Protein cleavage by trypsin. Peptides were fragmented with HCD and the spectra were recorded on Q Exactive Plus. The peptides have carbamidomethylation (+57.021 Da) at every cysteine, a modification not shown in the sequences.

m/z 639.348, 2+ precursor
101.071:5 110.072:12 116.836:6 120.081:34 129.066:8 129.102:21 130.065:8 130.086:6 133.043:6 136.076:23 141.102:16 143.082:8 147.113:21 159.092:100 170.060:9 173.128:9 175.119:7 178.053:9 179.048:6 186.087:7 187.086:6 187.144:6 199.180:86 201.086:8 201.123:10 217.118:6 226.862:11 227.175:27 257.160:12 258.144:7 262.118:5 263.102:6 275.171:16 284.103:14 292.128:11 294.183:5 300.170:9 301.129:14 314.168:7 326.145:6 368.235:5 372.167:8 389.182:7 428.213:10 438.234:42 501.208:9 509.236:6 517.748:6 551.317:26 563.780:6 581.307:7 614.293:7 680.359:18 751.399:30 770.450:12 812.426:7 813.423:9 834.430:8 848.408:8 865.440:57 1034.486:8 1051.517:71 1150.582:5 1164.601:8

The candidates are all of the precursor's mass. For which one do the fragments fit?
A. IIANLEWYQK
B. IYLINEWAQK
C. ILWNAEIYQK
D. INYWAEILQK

Answer: C

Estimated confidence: 0.99
Peak assignments: 101.071 = imm. Q; 129.102 = y1-H2O; 130.086 = y1-NH3; 136.076 = imm. Y; 147.113 = y1; 159.092 = imm. W; 186.087 = NA internal; 199.180 = a2; 201.086 = AE internal; 227.175 = b2; 257.160 = y2-H2O; 258.144 = y2-NH3; 275.171 = y2; 292.128 = YQ internal; 300.170 = LW internal; 301.129 = WN internal; 314.168 = AEI internal; 372.167 = WNA internal; 428.213 = NAEI internal; 438.234 = y3; 501.208 = WNAE internal; 517.748 = y8-NH3²⁺; 551.317 = y4; 581.307 = b5-NH3; 680.359 = y5; 751.399 = y6; 848.408 = y7-NH3; 865.440 = y7; 1034.486 = y8-NH3; 1051.517 = y8; 1164.601 = y9